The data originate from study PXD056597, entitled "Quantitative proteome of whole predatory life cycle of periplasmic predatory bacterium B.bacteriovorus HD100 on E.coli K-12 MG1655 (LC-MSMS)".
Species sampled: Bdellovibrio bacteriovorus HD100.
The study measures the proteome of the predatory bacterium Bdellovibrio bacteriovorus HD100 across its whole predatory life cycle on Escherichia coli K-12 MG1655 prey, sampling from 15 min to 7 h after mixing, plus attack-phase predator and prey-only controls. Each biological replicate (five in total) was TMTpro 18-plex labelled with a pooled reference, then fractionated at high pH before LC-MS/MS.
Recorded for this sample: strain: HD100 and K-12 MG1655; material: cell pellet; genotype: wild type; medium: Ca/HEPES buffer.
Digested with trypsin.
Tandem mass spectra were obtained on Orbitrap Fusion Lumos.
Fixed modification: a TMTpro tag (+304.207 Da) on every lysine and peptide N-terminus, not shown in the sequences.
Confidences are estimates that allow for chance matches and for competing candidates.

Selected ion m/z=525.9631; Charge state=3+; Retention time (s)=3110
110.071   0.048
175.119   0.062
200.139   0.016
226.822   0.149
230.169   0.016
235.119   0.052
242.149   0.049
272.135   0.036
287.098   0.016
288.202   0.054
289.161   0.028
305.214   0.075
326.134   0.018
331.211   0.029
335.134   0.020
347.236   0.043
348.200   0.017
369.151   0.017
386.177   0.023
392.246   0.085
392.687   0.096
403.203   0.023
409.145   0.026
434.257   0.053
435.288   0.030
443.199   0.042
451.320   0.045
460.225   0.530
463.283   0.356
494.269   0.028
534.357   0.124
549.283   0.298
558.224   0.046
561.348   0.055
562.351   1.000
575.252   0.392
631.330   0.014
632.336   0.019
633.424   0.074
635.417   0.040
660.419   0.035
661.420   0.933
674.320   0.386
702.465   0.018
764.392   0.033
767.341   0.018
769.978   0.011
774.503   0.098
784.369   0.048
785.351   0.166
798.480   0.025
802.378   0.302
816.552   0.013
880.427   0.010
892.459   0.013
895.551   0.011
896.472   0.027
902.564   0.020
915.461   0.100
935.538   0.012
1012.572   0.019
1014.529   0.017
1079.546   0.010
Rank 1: SAVVIQVDGNNR
Match confidence: very strong
PTMs: only the fixed ones | Monoisotopic mass: 1574.8701 Da | Bonds covered: 11 of 11 | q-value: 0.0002 | Species: Bdellovibrio bacteriovorus
What each peak is:
175.12: y1
242.15: internal IQ
272.14: y2-NH3
287.10: internal DGN
289.16: y2
305.21: intact tag
386.18: y3-NH3
392.25: b1
392.69: y7-H2O++
403.20: y3
435.29: a2
443.20: y4-NH3
460.23: y4
463.28: b2
534.36: a3
558.22: y5-NH3
562.35: b3
575.25: y5
633.42: a4
661.42: b4
674.32: y6
774.50: b5
784.37: y7-H2O
785.35: y7-NH3
802.38: y7
902.56: b6
915.46: y8
1014.53: y9